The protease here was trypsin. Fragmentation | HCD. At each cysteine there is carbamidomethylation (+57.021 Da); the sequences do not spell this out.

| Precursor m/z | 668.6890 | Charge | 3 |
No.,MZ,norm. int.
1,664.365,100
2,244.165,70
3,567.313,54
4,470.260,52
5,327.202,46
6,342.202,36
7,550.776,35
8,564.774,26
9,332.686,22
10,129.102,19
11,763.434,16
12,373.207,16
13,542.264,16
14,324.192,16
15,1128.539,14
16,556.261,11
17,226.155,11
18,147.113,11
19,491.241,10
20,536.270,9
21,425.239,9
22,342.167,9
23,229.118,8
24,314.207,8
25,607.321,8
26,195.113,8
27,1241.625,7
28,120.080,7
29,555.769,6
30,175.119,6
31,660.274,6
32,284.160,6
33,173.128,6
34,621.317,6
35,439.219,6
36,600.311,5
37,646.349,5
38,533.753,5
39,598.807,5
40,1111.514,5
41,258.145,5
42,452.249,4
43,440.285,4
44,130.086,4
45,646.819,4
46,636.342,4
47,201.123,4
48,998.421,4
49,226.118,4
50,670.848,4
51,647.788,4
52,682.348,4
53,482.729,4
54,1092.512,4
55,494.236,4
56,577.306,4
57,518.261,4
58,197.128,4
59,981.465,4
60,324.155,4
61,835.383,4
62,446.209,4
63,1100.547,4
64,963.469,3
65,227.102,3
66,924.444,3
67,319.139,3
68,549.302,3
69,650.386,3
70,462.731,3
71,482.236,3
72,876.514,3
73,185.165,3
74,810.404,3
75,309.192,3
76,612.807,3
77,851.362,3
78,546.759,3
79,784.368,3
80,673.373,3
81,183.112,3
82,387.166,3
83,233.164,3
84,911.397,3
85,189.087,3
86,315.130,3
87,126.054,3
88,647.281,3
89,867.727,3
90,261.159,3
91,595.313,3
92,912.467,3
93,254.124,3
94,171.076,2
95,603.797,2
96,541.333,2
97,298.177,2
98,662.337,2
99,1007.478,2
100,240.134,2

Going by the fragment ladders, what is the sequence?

At charge 3+, a precursor m/z of 668.6890 gives a neutral mass of 2003.045 Da.

y series, C-terminal residue first, counted from water plus a proton (19.018):
y1 147.113: +128.095 = K
y3 373.207: +226.094 = a gap that fits E + P (order open)
y4 470.260: +97.053 = P
y5 567.313: +97.053 = P
y6 664.365: +97.052 = P
y7 763.434: +99.069 = V
y8 876.514: +113.080 = L/I
MH+ - last y ion: 1127.54 = residues not identified by this step

With a proton (1.007) as the starting point, the b ladder from the N-terminus reads:
b2 201.123: +200.116 = a gap that fits L/I + S, or T + V (order open)
b? 595.313: +394.190 = residues not identified by this step
b? 682.348: +87.035 = S
b? 810.404: +128.056 = Q
b? 924.444: +114.040 = N
b? 981.465: +57.021 = G
b? 1128.539: +147.074 = F
b? 1241.625: +113.086 = L/I

Sequence with mass gaps: {200.116}{394.190}SQNGFLVPPP{226.094}K. Leu and Ile weigh the same, so both are written L.

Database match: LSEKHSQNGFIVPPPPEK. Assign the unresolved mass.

200.116 Da is LS, whose residues add up to 200.116.
394.190 Da is EKH, whose residues add up to 394.196.
226.094 Da is PE, whose residues add up to 226.095.
Peptide mass: 2003.048 Da (calculated).

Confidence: 99%
What each peak is:
imm(F) 120.080
y1-H2O 129.102
y1-NH3 130.086
y1 147.113
a2 173.128
b2-H2O 183.112
int PP 195.113
int VP 197.128
b2 201.123
int PE 227.102
int FI-CO 233.164
y2-H2O 258.145
int FI 261.159
y5++ 284.160
int NGF 319.139
int PPE 324.155
y6++ 332.686
y3 373.207
y4-H2O 452.249
b8++ 462.731
y4 470.260
b9-H2O++ 482.236
b9-NH3++ 482.729
b9++ 491.241
int PPPPE 518.261
y5-H2O 549.302
b10-H2O++ 555.769
b10-NH3++ 556.261
b10++ 564.774
y5 567.313
b5-H2O 577.306
b5 595.313
b11-NH3++ 612.807
b11++ 621.317
y6-H2O 646.349
b12-NH3++ 662.337
y6 664.365
b12++ 670.848
b6 682.348
y7 763.434
b7 810.404
y8 876.514
b8 924.444
b9-H2O 963.469
b9 981.465
a10 1100.547
b10-NH3 1111.514
b10 1128.539
b11 1241.625